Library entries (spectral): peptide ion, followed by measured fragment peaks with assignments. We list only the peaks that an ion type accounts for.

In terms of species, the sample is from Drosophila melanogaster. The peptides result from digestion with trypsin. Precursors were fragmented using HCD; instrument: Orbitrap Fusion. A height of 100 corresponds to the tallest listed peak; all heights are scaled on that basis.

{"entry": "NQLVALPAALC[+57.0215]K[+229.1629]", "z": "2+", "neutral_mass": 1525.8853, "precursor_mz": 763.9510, "peaks": [[169.10, 6, "int PA"], [213.16, 7, "int LV"], [226.08, 24, "b2-NH3"], [230.17, 73, "cleaved tag"], [240.13, 11, "int PAA"], [243.11, 100, "b2"], [338.18, 5, "b3-H2O"], [339.17, 8, "b3-NH3"], [353.22, 6, "int ALPA"], [356.19, 46, "b3"], [376.28, 34, "y1"], [455.26, 16, "b4"], [498.30, 5, "a5"], [526.30, 4, "b5"], [536.31, 26, "y2"], [649.39, 17, "y3"], [720.43, 21, "y4"], [791.46, 9, "y5"], [888.52, 91, "y6"], [1001.60, 14, "y7"], [1072.64, 16, "y8"], [1171.71, 6, "y9"]]}
Match confidence: confident

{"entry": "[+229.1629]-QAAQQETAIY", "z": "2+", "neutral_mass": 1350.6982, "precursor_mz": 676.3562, "peaks": [[230.17, 13, "cleaved tag"], [429.27, 41, "b2"], [500.30, 100, "b3"], [628.36, 79, "b4"], [756.42, 40, "b5"], [885.46, 27, "b6"], [986.51, 15, "b7"]]}
Match confidence: confident

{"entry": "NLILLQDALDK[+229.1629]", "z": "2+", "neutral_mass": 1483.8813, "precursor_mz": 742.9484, "peaks": [[187.07, 3, "int DA"], [199.18, 20, "int LI-CO"], [200.14, 100, "a2"], [227.18, 19, "int LI"], [228.13, 90, "b2"], [230.17, 37, "cleaved tag"], [242.15, 13, "int LQ"], [244.09, 19, "int QD"], [300.16, 4, "int DAL"], [313.22, 7, "a3"], [315.13, 9, "int QDA"], [323.21, 5, "b3-H2O"], [324.19, 8, "b3-NH3"], [340.26, 4, "int LIL"], [341.22, 82, "b3"], [357.18, 13, "int LQD"], [376.28, 58, "y1"], [428.21, 3, "int LQDA"], [454.30, 11, "b4"], [470.26, 4, "int LLQD"], [491.30, 30, "y2"], [604.39, 21, "y3"], [675.42, 36, "y4"], [790.45, 37, "y5"], [900.50, 5, "y6-H2O"], [901.48, 17, "y6-NH3"], [918.51, 25, "y6"], [1031.59, 25, "y7"], [1144.68, 18, "y8"], [1257.76, 3, "y9"]]}
Match confidence: confident

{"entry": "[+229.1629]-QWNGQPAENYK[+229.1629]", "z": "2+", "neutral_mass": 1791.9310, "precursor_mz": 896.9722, "peaks": [[159.09, 4, "imm W"], [169.10, 4, "int PA"], [230.17, 82, "cleaved tag"], [298.14, 5, "int PAE"], [330.23, 29, "a1"], [358.15, 3, "int WNG"], [358.23, 64, "b1"], [376.27, 28, "y1"], [412.18, 6, "int PAEN"], [516.31, 12, "a2"], [539.34, 22, "y2"], [544.31, 21, "b2"], [575.24, 4, "int PAENY"], [630.36, 6, "a3"], [636.35, 4, "y3-NH3"], [653.38, 28, "y3"], [658.35, 24, "b3"], [715.37, 27, "b4"], [764.41, 4, "y4-H2O"], [782.42, 17, "y4"], [815.44, 36, "a5"], [826.40, 9, "b5-NH3"], [843.43, 64, "b5"], [853.46, 9, "y5"], [888.46, 17, "precursor-NH3^2"], [932.50, 4, "y6-H2O"], [933.49, 6, "y6-NH3"], [950.51, 100, "y6"], [983.52, 3, "a7"], [1011.52, 8, "b7"], [1061.55, 6, "y7-NH3"], [1078.57, 4, "y7"], [1112.57, 3, "a8"], [1118.57, 4, "y8-NH3"], [1135.59, 17, "y8"], [1140.56, 11, "b8"], [1232.61, 5, "y9-NH3"], [1249.63, 12, "y9"], [1254.60, 9, "b9"], [1417.67, 4, "b10"], [1418.68, 5, "y10-NH3"], [1435.71, 13, "y10"]]}
Match confidence: confident

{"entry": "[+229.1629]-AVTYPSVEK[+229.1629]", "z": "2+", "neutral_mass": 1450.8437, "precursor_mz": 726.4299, "peaks": [[230.17, 80, "cleaved tag"], [273.21, 18, "a1"], [301.21, 41, "b1"], [372.28, 14, "a2"], [376.27, 33, "y1"], [400.28, 47, "b2"], [473.33, 7, "a3"], [483.31, 12, "b3-H2O"], [501.32, 70, "b3"], [505.32, 19, "y2"], [604.39, 8, "y3"], [636.39, 27, "a4"], [646.38, 16, "b4-H2O"], [664.39, 36, "b4"], [691.42, 14, "y4"], [788.47, 100, "y5"], [951.54, 21, "y6"], [1052.58, 24, "y7"]]}
Match confidence: confident